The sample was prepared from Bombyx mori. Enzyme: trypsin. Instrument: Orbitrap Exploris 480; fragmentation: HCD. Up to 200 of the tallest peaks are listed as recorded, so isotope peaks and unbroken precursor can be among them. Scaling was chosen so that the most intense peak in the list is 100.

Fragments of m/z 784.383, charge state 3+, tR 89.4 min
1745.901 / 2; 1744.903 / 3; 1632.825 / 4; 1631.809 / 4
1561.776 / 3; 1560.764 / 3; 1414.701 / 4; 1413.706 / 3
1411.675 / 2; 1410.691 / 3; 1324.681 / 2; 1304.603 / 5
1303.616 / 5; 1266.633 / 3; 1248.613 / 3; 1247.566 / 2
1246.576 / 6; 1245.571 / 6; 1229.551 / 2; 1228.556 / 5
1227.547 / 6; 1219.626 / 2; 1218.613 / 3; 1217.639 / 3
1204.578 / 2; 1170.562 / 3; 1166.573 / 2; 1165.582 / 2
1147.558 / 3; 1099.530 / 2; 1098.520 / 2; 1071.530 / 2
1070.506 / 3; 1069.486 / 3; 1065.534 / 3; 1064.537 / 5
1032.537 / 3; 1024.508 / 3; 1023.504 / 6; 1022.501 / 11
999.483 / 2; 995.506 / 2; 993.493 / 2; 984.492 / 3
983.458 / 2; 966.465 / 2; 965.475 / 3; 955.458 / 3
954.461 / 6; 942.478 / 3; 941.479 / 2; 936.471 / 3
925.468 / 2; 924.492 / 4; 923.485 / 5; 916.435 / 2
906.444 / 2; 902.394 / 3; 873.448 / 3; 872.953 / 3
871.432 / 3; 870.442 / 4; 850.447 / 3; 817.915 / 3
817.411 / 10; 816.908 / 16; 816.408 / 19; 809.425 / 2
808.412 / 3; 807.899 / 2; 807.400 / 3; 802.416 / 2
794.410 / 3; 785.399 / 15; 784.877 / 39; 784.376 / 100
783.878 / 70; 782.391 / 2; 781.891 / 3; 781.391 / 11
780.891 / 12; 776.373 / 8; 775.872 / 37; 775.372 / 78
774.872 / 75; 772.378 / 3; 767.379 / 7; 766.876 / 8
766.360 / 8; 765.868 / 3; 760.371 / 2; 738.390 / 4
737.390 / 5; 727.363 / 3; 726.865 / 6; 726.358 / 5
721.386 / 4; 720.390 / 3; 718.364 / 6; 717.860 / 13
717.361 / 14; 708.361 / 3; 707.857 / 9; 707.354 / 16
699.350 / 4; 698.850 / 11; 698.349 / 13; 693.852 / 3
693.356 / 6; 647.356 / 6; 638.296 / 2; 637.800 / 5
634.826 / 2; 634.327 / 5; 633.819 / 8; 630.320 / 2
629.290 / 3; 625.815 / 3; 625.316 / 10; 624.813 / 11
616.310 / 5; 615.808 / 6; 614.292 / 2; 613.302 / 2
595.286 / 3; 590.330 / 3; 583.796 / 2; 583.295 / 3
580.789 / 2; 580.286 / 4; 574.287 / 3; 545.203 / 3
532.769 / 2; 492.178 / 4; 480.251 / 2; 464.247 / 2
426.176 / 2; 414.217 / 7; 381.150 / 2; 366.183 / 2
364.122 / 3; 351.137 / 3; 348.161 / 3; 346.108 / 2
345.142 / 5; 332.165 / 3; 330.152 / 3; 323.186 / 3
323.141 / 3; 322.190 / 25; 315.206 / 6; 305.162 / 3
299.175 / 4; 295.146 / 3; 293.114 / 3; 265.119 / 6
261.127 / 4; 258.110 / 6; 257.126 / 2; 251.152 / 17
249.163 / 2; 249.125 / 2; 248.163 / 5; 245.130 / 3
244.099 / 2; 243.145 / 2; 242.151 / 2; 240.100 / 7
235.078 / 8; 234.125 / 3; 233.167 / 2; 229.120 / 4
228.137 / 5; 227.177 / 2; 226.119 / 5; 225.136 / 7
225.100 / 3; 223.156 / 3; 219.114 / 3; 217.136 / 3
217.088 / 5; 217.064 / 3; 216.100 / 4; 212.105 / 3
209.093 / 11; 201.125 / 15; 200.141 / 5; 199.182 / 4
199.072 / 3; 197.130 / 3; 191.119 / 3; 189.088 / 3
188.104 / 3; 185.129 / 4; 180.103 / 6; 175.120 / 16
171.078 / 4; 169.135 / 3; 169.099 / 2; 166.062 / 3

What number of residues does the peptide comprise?
Residue count: 21.

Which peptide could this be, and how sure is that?
LHYIGHSQGATTFFALM(+15.99)SEQP, probability 98%

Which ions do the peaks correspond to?
223.156 a2; 226.119 y2-H2O; 251.152 b2; 257.126 QGA internal; 330.152 LM(+15.99)S-H2O internal; 332.165 ALM(+15.99) internal; 345.142 SEQ internal; 346.108 M(+15.99)SE-H2O internal; 348.161 LM(+15.99)S internal; 364.122 M(+15.99)SE internal; 366.183 FFA internal; 414.217 b3; 492.178 M(+15.99)SEQ internal; 532.769 b10++; 574.287 b11-H2O++; 583.295 b11++; 583.796 b11++ M+1; 624.813 b12-H2O++; 625.316 b12-H2O++ M+1; 625.815 b12-H2O++ M+2; 633.819 b12++; 634.327 b12++ M+1; 634.826 b12++ M+2; 698.349 b13-H2O++; 698.850 b13-H2O++ M+1; 699.350 b13-H2O++ M+2; 707.354 b13++; 707.857 b13++ M+1; 708.361 b13++ M+2; 721.386 b6; 727.363 y7-CH4SO; 772.378 b14-NH3++; 780.891 b14++; 781.391 b14++ M+1; 781.891 b14++ M+2; 782.391 b14++ M+3; 784.376 prec+++; 807.400 b15-H2O++; 807.899 b15-H2O++ M+1; 808.412 b7; 816.408 b15++; 816.908 b15++ M+1; 817.411 b15++ M+2; 817.915 b15++ M+3; 872.953 b16++; 873.448 b16++ M+1; 936.471 b8; 993.493 b9; 1064.537 b10; 1065.534 b10 M+1; 1165.582 b11; 1248.613 b12-H2O; 1266.633 b12; 1413.706 b13; 1414.701 b13 M+1; 1560.764 b14; 1561.776 b14 M+1; 1631.809 b15; 1632.825 b15 M+1; 1744.903 b16; 1745.901 b16 M+1